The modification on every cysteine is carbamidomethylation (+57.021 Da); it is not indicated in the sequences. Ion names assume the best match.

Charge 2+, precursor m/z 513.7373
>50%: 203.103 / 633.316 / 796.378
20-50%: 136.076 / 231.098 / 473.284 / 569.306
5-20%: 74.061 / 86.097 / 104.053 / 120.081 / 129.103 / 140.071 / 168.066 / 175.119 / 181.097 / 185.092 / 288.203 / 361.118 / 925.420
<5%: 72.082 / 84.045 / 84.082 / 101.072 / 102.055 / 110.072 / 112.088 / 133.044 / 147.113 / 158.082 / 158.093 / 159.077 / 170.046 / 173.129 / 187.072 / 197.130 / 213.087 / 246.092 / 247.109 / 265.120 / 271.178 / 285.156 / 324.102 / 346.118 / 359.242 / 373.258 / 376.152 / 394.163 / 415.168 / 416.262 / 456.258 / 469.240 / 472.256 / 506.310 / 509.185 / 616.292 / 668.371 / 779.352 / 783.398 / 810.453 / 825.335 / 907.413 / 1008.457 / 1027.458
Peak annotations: 175.119 = y1 +R; 288.203 = y2 +L; 416.262 = y3 +Q; 473.284 = y4 +G; 633.316 = y5 +C; 796.378 = y6 +Y; 925.420 = y7 +E; 231.098 = b2 +TE; 394.163 = b3 +Y; 158.093 = y1-NH3; 271.178 = y2-NH3; 456.258 = y4-NH3; 616.292 = y5-NH3; 779.352 = y6-NH3; 907.413 = y7-H2O; 213.087 = b2-H2O; 376.152 = b3-H2O; 74.061 = a1; 203.103 = a2; 324.102 = int. YC; 346.118 = int. CGQ; 509.185 = int. YCGQ; 84.045 = immonium E-H2O; 86.097 = immonium L/I; 101.072 = immonium Q; 102.055 = immonium E; 112.088 = immonium R-NH3; 133.044 = immonium C(cam); 136.076 = immonium Y
Best candidate: TEYCGQLR - very high, 99%
Molecular formula: C42H67N13O15S | Calculated monoisotopic mass: 1025.4600 Da | Matched intensity: 74% | Residues whose order the peaks leave open: none

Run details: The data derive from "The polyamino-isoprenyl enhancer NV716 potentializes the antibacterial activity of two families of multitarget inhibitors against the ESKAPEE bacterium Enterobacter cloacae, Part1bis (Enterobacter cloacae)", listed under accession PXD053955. Species of origin: Enterobacter cloacae. Sample details: strain: ATCC 23355; material: cell lysate; extract: streptavidin enrichment of click-labelled proteins. The proteins underwent trypsin digestion. The mass spectrometer used for acquisition was Q Exactive Plus. These are deconvoluted peaks, so an ion of higher charge, the precursor included, can appear at its 1+ m/z.